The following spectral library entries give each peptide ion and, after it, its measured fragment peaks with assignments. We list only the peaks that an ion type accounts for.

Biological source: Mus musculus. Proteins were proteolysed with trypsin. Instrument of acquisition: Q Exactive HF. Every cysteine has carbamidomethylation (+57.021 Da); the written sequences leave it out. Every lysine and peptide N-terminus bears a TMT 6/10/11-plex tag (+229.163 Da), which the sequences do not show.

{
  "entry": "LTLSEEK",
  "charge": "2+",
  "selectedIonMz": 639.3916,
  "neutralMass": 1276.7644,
  "peaks": {"230.170": [1000, "whole tag"], "315.260": [139, "a(1)"], "343.255": [166, "b(1)"], "376.276": [322, "y(1)"], "444.302": [144, "b(2)"], "505.319": [100, "y(2)"], "557.386": [67, "b(3)"], "634.362": [43, "y(3)"], "644.420": [57, "b(4)"], "721.395": [117, "y(4)"], "773.466": [49, "b(5)"], "834.479": [56, "y(5)"], "902.506": [45, "b(6)"], "935.526": [92, "y(6)"]}
}
Match confidence: very high, 99%

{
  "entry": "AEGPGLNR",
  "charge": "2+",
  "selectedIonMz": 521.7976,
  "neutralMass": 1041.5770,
  "peaks": {"112.088": [183, "R-NH3 immonium"], "158.093": [187, "y(1)-NH3"], "175.119": [563, "y(1)"], "212.104": [159, "int(GPG)"], "230.171": [1000, "whole tag"], "272.136": [217, "y(2)-NH3"], "273.213": [219, "a(1)"], "301.207": [252, "b(1)"], "402.256": [162, "a(2)"], "430.251": [390, "b(2)"], "487.272": [519, "b(3)"], "556.323": [119, "y(5)"], "596.316": [163, "y(6)-NH3"], "613.344": [665, "y(6)"], "641.347": [972, "b(5)"], "726.437": [287, "a(6)"], "754.431": [123, "b(6)"]}
}
Match confidence: very high, 99%

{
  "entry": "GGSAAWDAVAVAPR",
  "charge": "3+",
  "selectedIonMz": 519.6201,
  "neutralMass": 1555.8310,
  "peaks": {"143.118": [148, "int(AV-CO)"], "158.092": [69, "y(1)-NH3"], "159.092": [873, "W immonium"], "171.113": [164, "int(AV)"], "175.119": [189, "y(1)"], "187.072": [55, "int(DA)"], "230.170": [178, "whole tag"], "242.150": [68, "int(AVA)"], "255.145": [465, "y(2)-NH3"], "272.172": [149, "y(2)"], "286.139": [48, "int(DAV)"], "302.114": [155, "int(WD)"], "326.182": [157, "y(3)-NH3"], "343.209": [150, "y(3)"], "373.151": [54, "int(AWD)"], "403.251": [75, "a(3)"], "431.246": [263, "b(3)"], "442.278": [318, "y(4)"], "474.288": [251, "a(4)"], "502.283": [783, "b(4)"], "513.315": [587, "y(5)"], "545.325": [230, "a(5)"], "573.320": [1000, "b(5)"], "612.384": [216, "y(6)"], "683.420": [163, "y(7)"], "798.449": [110, "y(8)"], "874.427": [325, "b(7)"], "945.465": [75, "b(8)"]}
}
Match confidence: very high, 99%

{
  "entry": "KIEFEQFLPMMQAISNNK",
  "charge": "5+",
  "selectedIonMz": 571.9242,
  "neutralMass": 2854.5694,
  "peaks": {"101.072": [108, "Q immonium"], "104.053": [71, "M immonium"], "120.081": [670, "F immonium"], "201.106": [173, "int(PM-CO)"], "229.101": [222, "int(PM)"], "230.171": [301, "whole tag"], "260.107": [77, "int(MQ)"], "331.144": [67, "int(MQA)"], "360.141": [70, "int(PMM)"], "376.276": [252, "y(1)"], "415.282": [242, "b(3)²⁺"], "488.201": [79, "int(PMMQ)"], "488.816": [168, "b(4)²⁺"], "490.320": [154, "y(2)"], "553.338": [499, "b(5)²⁺"], "559.237": [88, "int(PMMQA)"], "604.365": [138, "y(3)"], "617.367": [1000, "b(6)²⁺"], "674.369": [98, "y(4)-NH3"], "690.902": [338, "b(7)²⁺"], "691.398": [540, "y(4)"], "747.444": [142, "b(8)²⁺"], "804.480": [93, "y(5)"], "875.518": [89, "y(6)"], "1105.669": [88, "b(5)"]}
}
Match confidence: very high, 99%

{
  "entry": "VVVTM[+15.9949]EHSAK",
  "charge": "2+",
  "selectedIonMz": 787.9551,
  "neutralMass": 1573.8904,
  "peaks": {"110.072": [43, "H immonium"], "230.171": [1000, "whole tag"], "301.244": [167, "a(1)"], "329.239": [229, "b(1)"], "376.276": [620, "y(1)"], "400.313": [109, "a(2)"], "428.308": [185, "b(2)"], "447.314": [79, "y(2)"], "527.376": [100, "b(3)"], "534.346": [117, "y(3)"], "628.424": [63, "b(4)"], "671.404": [87, "y(4)"], "755.955": [147, "parent-CH4SO²⁺"], "840.505": [55, "b(6)-CH4SO"], "883.485": [39, "y(6)-CH4SO"], "984.534": [54, "y(7)-CH4SO"], "1083.604": [38, "y(8)-CH4SO"], "1182.670": [44, "y(9)-CH4SO"]}
}
Match confidence: very high, 99%